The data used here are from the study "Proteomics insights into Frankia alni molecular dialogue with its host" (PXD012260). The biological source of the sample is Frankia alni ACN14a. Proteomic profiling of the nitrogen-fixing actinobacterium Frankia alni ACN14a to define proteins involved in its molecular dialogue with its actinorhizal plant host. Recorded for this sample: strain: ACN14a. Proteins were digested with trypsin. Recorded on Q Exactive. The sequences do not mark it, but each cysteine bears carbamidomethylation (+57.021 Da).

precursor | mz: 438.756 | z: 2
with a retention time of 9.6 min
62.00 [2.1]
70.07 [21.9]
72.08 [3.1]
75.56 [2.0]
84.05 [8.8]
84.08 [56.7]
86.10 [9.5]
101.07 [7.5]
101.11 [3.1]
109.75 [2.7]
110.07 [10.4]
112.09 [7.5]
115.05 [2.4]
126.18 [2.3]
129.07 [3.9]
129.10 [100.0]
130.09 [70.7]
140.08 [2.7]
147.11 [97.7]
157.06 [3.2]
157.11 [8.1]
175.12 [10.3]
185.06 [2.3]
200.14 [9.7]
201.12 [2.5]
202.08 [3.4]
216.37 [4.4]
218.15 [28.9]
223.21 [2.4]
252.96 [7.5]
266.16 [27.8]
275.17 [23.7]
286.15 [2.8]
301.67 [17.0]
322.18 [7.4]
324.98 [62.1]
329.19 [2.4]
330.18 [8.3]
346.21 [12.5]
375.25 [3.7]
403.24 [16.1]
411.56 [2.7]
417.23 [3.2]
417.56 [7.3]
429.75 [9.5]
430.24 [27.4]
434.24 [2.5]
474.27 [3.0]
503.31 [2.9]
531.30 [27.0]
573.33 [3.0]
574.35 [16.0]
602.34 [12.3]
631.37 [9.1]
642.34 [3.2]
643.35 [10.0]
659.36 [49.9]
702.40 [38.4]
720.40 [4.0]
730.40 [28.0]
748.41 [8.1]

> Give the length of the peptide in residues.
The peptide has 8 residues.

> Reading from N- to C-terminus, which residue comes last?
Lysine, K.

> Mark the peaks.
{"147.11": "y1 +K", "218.15": "y2 +A", "275.17": "y3 +G", "346.21": "y4 +A", "474.27": "y5 +Q", "573.33": "y6 +V", "720.40": "y7 +F", "403.24": "b3 +RFV", "531.30": "b4 +Q", "266.16": "b4++", "602.34": "b5 +A", "301.67": "b5++", "659.36": "b6 +G", "330.18": "b6++", "730.40": "b7 +A", "129.10": "y1-H2O", "130.09": "y1-NH3", "200.14": "y2-H2O", "201.12": "y2-NH3", "642.34": "b6-NH3", "375.25": "a3", "574.35": "a5", "631.37": "a6", "702.40": "a7", "429.75": "precursor-H2O++", "430.24": "precursor-NH3++", "129.07": "internal-AG", "72.08": "imm V", "84.05": "imm Q-NH3", "84.08": "imm K-NH3", "101.07": "imm Q", "101.11": "imm K", "112.09": "imm R-NH3"}

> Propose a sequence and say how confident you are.
RFVQAGAK (high)

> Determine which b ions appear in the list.
b3, b4, b5, b6 and b7.